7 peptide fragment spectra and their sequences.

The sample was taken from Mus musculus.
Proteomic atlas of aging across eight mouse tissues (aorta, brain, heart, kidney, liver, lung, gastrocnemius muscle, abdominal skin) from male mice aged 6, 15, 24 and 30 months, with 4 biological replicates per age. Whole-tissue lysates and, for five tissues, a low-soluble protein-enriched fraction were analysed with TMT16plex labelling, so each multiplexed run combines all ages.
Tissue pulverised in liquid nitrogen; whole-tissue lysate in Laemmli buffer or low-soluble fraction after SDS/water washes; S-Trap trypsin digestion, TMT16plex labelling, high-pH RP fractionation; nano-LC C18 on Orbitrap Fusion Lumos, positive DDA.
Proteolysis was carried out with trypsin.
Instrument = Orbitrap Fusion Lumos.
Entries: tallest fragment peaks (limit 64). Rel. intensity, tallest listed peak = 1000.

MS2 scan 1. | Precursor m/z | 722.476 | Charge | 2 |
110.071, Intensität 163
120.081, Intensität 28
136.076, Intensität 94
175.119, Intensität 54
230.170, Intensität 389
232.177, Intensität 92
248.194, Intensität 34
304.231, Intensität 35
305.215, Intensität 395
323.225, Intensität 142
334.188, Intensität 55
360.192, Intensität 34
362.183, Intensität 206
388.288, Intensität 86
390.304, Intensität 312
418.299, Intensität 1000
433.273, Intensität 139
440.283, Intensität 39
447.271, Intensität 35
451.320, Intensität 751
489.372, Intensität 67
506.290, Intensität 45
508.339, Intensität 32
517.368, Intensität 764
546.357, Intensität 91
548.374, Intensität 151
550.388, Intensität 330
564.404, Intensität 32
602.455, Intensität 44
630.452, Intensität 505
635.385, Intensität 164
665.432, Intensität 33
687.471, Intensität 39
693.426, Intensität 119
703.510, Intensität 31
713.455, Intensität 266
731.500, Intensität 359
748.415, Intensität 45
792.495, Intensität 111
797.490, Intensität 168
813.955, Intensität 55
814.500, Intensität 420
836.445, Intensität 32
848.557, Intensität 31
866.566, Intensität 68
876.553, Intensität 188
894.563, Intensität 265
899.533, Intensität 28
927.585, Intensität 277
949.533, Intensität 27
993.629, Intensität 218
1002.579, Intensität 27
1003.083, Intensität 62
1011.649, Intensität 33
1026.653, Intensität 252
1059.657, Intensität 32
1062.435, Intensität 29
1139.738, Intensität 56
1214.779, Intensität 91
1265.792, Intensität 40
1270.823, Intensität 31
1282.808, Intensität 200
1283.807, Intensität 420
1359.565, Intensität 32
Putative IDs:
- (+304.21)-LVLTYVK(+304.21): 99%
Share of listed intensity explained: 64%; Protein match: Cation-independent mannose-6-phosphate receptor (Igf2r, Q07113); Location: 255-261; Protein's organism: Mus musculus; Residues the ladder does not order: none
Peak annotations:
136.076 → imm Y
305.215 → intact tag
390.304 → a1
418.299 → b1
451.320 → y1
489.372 → a2
517.368 → b2
550.388 → y2
602.455 → a3
630.452 → b3
703.510 → a4
713.455 → y3
731.500 → b4
814.500 → y4
866.566 → a5
876.553 → b5-H2O
894.563 → b5
927.585 → y5
993.629 → b6
1026.653 → y6

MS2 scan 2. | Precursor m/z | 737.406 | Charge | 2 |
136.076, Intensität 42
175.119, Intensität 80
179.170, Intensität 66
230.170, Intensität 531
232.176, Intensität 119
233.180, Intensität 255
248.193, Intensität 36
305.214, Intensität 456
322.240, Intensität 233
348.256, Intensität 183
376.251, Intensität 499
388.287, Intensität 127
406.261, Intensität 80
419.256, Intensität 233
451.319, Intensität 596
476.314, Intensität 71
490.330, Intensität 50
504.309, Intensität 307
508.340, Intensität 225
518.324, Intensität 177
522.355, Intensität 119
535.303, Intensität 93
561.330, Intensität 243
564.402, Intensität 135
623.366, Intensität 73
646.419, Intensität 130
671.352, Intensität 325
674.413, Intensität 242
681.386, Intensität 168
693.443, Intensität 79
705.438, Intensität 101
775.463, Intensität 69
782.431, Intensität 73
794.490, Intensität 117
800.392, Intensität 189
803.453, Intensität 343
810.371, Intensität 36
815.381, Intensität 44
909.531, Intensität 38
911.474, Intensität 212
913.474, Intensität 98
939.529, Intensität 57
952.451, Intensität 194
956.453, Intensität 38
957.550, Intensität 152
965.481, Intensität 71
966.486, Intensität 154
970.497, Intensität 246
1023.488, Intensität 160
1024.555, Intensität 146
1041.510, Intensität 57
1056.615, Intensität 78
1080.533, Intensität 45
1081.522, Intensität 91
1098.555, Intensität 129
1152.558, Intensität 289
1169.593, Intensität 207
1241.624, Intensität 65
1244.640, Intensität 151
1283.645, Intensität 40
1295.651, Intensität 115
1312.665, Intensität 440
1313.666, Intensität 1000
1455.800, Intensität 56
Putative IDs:
- [+304.2071]-AQGLEC[+45.9877]AK[+304.2071]: 90%
Protein match: von Willebrand factor (Vwf, Q8CIZ8); Location: 783-790; Protein's organism: Mus musculus
Peak annotations:
305.214 → intact tag
348.256 → a1
376.251 → b1
451.319 → y1
476.314 → a2
504.309 → b2
522.355 → y2
561.330 → b3
646.419 → a4
671.352 → y3
674.413 → b4
775.463 → a5
800.392 → y4
803.453 → b5
913.474 → y5
952.451 → b6
970.497 → y6
1023.488 → b7
1081.522 → y7-NH3
1098.555 → y7

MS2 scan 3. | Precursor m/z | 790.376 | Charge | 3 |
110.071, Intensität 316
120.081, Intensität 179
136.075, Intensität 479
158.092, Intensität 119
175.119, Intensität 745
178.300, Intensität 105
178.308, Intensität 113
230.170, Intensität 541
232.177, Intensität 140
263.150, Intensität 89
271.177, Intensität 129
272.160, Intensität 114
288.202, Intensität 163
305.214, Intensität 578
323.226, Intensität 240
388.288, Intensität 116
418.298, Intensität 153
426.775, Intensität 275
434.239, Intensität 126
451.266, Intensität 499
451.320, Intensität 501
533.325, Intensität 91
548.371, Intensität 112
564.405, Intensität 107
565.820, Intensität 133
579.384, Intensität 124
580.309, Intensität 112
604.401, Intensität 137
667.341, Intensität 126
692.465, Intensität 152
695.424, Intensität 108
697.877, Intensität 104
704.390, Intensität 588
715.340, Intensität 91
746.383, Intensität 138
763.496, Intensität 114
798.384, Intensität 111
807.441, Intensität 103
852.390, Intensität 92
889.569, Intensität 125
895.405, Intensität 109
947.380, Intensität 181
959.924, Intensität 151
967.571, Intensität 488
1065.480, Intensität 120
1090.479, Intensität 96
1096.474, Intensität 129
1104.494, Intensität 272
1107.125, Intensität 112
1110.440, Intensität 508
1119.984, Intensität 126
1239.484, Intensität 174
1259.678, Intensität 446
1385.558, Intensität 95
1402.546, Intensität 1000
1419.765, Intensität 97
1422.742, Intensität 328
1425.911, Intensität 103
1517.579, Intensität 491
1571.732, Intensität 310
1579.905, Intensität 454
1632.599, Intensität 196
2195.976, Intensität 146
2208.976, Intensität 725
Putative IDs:
- [+304.2071]-K[+304.2071]DDYEYC[+45.9877]MSEYLR: 90%
Protein match: Geranylgeranyl transferase type-2 subunit beta (Rabggtb, P53612); Location: 42-54; Protein's organism: Mus musculus
Peak annotations:
136.075 → imm Y
158.092 → y1-NH3
175.119 → y1
271.177 → y2-NH3
288.202 → y2
305.214 → intact tag
426.775 → b2++
434.239 → y3-NH3
451.266 → y3
565.820 → b4++
580.309 → y4
667.341 → y5
798.384 → y6
895.405 → b9++
947.380 → y7
959.924 → b10++
967.571 → b3
1110.440 → y8
1239.484 → y9
1259.678 → b5
1402.546 → y10
1422.742 → b6
1517.579 → y11
1571.732 → b7
1632.599 → y12

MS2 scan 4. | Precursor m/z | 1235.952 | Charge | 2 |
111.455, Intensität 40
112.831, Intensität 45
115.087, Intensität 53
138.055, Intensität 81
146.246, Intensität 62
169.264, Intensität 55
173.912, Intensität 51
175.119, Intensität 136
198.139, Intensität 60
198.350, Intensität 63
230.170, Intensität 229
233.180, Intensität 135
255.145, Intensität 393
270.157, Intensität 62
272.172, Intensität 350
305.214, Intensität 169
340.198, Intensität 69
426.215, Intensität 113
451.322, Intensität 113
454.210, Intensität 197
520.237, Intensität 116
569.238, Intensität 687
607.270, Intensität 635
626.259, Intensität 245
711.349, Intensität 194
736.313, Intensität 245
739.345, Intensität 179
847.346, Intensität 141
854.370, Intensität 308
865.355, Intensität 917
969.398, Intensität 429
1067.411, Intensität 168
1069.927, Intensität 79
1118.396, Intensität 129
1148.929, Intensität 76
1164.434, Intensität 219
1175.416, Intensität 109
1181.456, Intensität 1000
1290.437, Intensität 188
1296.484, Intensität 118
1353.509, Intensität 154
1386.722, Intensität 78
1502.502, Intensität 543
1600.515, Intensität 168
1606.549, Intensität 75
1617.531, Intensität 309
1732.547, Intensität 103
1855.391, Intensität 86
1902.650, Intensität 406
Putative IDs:
- [+304.2071]-C[+45.9877]DGIDDC[+45.9877]GDNSDEESC[+45.9877]VPR: 90%
Protein match: Low-density lipoprotein receptor-related protein 2 (Lrp2, A2ARV4); Location: 3741-3759; Protein's organism: Mus musculus
Peak annotations:
175.119 → y1
255.145 → y2-NH3
272.172 → y2
305.214 → intact tag
426.215 → a1
454.210 → b1
520.237 → y4
569.238 → b2
607.270 → y5
626.259 → b3
711.349 → a4
736.313 → y6
739.345 → b4
847.346 → y7-H2O
854.370 → b5
865.355 → y7
969.398 → b6
1067.411 → y9
1118.396 → b7
1164.434 → y10-NH3
1175.416 → b8
1181.456 → y10
1290.437 → b9
1296.484 → y11
1353.509 → y12
1502.502 → y13
1600.515 → y14-NH3
1606.549 → b12
1617.531 → y14
1732.547 → y15
1902.650 → y17

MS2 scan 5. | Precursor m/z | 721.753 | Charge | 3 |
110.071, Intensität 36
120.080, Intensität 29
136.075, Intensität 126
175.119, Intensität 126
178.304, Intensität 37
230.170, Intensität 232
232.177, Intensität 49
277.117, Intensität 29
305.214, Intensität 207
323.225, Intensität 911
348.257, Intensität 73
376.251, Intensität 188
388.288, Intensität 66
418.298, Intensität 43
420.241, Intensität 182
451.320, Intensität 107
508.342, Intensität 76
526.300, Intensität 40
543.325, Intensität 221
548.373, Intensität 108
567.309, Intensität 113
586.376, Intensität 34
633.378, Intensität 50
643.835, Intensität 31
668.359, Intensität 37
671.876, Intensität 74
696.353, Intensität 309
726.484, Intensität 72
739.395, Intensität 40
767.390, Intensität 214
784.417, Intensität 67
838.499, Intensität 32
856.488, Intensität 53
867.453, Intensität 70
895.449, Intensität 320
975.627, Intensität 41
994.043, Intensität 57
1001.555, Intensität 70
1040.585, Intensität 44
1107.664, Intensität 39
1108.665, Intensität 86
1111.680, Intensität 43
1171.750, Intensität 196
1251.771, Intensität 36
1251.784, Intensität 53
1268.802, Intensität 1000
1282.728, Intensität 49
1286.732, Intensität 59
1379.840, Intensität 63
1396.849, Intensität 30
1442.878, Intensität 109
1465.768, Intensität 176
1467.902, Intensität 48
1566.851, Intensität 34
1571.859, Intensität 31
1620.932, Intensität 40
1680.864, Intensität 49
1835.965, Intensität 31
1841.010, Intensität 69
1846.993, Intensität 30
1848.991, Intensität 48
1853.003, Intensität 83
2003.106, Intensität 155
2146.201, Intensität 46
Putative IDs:
- (+304.21)-DFEAQPPVK(+304.21)PGLTR: 99%
Share of listed intensity explained: 48%; Protein match: SAM and SH3 domain-containing protein 1 (Sash1, P59808); Location: 922-935; Protein's organism: Mus musculus; Residues the ladder does not order: P7-V8, P10-T13
Peak annotations:
120.080 → imm F
175.119 → y1
277.117 → int. FE
305.214 → intact tag
420.241 → b1
526.300 → y5-NH3
543.325 → y5
567.309 → b2
586.376 → y8++
668.359 → a3
696.353 → b3
726.484 → int. PPVK(+304.21)
739.395 → a4
767.390 → b4
867.453 → a5
895.449 → b5
975.627 → y6
1171.750 → y8
1251.771 → y9-NH3
1268.802 → y9
1379.840 → y10-NH3
1396.849 → y10
1467.902 → y11
1620.932 → b9

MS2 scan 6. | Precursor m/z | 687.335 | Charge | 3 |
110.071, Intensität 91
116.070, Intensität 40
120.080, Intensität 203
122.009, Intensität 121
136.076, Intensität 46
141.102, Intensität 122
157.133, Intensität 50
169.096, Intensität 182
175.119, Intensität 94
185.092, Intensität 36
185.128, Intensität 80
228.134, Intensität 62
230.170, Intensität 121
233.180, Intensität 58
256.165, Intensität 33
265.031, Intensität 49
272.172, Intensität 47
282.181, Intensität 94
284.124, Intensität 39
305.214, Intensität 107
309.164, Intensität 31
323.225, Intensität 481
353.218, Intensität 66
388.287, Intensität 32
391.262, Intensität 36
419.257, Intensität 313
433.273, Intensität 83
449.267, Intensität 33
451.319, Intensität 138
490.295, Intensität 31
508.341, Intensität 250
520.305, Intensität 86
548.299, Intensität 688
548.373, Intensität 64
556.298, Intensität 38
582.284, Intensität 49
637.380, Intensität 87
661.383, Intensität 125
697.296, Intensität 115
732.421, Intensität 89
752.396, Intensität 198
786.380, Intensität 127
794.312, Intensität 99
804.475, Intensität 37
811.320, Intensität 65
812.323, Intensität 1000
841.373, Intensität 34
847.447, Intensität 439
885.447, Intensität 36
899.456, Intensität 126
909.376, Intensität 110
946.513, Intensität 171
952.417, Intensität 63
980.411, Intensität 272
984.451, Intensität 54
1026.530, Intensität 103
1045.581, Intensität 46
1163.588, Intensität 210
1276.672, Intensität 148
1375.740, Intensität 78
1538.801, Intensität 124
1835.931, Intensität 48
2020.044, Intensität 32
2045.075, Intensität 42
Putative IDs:
- [+304.2071]-QGFDFLC[+45.9877]M[+15.9949]PVFHPR: 90%
Protein match: Protein arginine N-methyltransferase 5 (Prmt5, Q8CIG8); Location: 36-49; Protein's organism: Mus musculus
Peak annotations:
110.071 → imm H
120.080 → imm F
175.119 → y1
272.172 → y2
305.214 → intact tag
433.273 → b1
490.295 → b2
556.298 → y4
752.396 → b4
899.456 → b5
984.451 → y8-CH4SO

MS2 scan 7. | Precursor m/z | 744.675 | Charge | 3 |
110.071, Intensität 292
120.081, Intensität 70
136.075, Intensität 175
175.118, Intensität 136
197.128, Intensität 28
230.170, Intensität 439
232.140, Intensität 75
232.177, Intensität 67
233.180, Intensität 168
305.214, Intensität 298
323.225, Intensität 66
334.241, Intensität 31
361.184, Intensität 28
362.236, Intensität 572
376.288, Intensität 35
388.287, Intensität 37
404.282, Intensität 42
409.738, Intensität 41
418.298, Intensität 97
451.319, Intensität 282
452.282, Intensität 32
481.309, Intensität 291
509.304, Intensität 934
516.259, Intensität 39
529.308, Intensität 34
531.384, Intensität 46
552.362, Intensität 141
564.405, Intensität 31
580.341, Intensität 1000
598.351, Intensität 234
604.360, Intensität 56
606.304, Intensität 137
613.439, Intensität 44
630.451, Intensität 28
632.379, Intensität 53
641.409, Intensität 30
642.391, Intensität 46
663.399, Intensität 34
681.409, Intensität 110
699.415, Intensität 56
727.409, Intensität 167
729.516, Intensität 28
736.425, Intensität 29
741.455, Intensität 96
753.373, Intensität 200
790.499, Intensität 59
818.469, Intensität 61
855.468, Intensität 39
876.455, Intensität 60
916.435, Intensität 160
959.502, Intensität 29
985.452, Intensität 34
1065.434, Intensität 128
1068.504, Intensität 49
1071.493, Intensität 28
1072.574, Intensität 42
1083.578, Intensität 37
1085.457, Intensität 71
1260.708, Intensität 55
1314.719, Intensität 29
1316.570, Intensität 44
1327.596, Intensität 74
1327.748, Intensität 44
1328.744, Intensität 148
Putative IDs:
- [+304.2071]-GEDFYC[+45.9877]VTC[+45.9877]HETK[+304.2071]: 90%
Protein match: Four and a half LIM domains protein 1 (Fhl1, P97447); Location: 145-157; Protein's organism: Mus musculus
Peak annotations:
110.071 → imm H
120.081 → imm F
136.075 → imm Y
305.214 → intact tag
334.241 → a1
362.236 → b1
409.738 → y4++
451.319 → y1
552.362 → y2
606.304 → b3
663.399 → y3-H2O
681.409 → y3
753.373 → b4
818.469 → y4
916.435 → b5
1065.434 → b6
1068.504 → y6
1316.570 → y8